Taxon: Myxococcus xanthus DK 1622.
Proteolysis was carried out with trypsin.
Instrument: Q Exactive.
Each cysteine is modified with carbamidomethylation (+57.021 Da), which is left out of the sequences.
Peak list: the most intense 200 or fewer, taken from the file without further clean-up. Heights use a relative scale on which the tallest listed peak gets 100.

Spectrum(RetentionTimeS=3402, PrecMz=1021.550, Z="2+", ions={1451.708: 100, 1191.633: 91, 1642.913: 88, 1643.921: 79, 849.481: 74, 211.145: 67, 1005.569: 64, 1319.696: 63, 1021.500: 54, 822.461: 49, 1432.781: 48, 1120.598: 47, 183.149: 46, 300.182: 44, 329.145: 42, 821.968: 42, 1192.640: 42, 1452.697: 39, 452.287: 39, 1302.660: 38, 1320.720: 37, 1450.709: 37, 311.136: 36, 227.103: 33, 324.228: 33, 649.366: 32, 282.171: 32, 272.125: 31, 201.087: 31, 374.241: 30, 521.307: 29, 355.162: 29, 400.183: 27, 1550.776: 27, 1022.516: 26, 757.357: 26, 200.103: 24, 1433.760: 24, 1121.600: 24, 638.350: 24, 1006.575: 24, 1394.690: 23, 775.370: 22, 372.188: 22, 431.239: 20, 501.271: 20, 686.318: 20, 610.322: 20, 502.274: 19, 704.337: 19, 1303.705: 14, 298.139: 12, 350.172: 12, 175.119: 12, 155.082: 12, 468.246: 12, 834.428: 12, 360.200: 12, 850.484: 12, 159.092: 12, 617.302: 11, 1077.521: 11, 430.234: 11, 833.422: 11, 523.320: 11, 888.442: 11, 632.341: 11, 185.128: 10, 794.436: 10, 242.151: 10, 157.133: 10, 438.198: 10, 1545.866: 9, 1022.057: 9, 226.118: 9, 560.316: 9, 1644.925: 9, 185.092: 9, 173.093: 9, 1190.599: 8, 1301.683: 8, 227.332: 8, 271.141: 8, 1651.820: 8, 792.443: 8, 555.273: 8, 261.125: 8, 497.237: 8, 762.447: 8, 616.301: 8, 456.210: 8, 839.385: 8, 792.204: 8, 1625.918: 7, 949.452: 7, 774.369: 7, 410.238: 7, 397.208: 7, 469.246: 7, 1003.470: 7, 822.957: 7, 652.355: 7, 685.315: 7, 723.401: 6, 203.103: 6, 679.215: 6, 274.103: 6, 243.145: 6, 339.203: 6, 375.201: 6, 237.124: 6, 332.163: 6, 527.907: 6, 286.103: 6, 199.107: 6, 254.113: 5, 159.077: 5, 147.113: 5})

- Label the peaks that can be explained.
  147.11 = y(1)+, 374.24 = y(4)+, 521.31 = y(5)+, 649.37 = y(6)+, 762.45 = y(7)+, 849.48 = y(8)+, 1005.57 = y(10)+, 1120.60 = y(11)+, 1191.63 = y(12)+, 1319.70 = y(13)+, 1432.78 = y(14)+, 1545.87 = y(15)+, 1642.91 = y(16)+, 821.97 = y(16)++, 201.09 = b(2)+, 272.13 = b(3)+, 329.15 = b(4)+, 400.18 = b(5)+, 497.24 = b(6)+, 610.32 = b(7)+, 723.40 = b(8)+, 632.34 = y(6)-NH3+, 1301.68 = y(13)-H2O+, 1302.66 = y(13)-NH3+, 254.11 = b(3)-H2O+, 311.14 = b(4)-H2O+, 834.43 = b(9)-NH3+, 1077.52 = b(12)-NH3+, 1651.82 = b(17)-NH3+, 173.09 = a(2)+, 372.19 = a(5)+, 183.15 = PL-CO internal, 200.10 = QA internal, 211.15 = PL internal, 226.12 = GAP internal, 242.15 = LQ internal, 324.23 = PLL internal, 339.20 = GAPL internal, 375.20 = FGGL internal, 452.29 = PLLQ internal, 523.32 = PLLQA internal, 638.35 = PLLQAD internal, 850.48 = y(8)+ 13C, 1006.58 = y(10)+ 13C, 1121.60 = y(11)+ 13C, 1192.64 = y(12)+ 13C, 1643.92 = y(16)+ 13C, 1644.93 = y(16)+ 13C2

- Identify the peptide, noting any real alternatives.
  #1 AEAGAPLLQADGVSIQFGGLK	confident, 99%

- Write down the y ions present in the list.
  y1, y4, y5, y6, y7, y8, y10, y11, y12, y13, y14, y15 and y16.

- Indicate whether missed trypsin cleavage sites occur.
  No missed cleavages.

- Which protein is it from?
  Branched chain amino acid ABC transporter, ATP-binding protein (livG, Q1CXU4), residues 10 to 30.